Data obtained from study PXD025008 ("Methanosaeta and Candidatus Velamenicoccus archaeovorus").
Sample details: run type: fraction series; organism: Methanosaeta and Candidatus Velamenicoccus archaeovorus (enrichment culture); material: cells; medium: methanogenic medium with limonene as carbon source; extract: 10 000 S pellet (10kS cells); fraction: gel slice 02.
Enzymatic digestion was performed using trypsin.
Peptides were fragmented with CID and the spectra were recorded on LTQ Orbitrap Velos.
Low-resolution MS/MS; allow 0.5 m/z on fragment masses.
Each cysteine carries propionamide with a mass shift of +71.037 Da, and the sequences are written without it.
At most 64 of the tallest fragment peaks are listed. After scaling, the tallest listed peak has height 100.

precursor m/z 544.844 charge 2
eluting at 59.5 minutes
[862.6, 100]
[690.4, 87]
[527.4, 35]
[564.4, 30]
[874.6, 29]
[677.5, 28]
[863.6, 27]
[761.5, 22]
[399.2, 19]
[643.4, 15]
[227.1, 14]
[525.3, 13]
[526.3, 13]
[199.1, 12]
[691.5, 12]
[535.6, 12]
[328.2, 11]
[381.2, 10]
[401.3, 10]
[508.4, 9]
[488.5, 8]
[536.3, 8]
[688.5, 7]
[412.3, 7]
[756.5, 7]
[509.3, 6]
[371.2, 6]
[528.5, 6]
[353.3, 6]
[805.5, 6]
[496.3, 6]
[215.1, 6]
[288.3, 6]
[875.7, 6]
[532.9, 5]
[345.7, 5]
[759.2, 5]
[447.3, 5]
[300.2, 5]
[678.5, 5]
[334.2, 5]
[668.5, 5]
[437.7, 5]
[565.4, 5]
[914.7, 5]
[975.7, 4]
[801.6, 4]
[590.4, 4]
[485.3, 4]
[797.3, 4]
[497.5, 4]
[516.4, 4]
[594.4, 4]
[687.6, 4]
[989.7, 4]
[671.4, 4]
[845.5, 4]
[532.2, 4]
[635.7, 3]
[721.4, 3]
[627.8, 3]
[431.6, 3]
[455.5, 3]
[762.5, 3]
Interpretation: LLGQLYLLR
Probability: 99%
Alternatives: none in contention
Modifications: none
Formula: C52H89N13O12
Calculated monoisotopic mass: 1087.6754 Da
Bond coverage: 8 of 8
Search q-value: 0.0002
Observed mass: 1087.673 Da
Residues whose order the peaks leave open: none
Labelled peaks: 288.3 [y2], 401.3 [y3], 564.4 [y4], 677.5 [y5], 805.5 [y6], 862.6 [y7], 975.7 [y8], 488.5 [y8^2+], 227.1 [b2], 412.3 [b4], 525.3 [b5], 688.5 [b6], 801.6 [b7], 914.7 [b8], 845.5 [y7-NH3], 508.4 [b5-NH3], 671.4 [b6-NH3], 199.1 [a2], 565.4 [y4 isotope], 678.5 [y5 isotope], 863.6 [y7 isotope]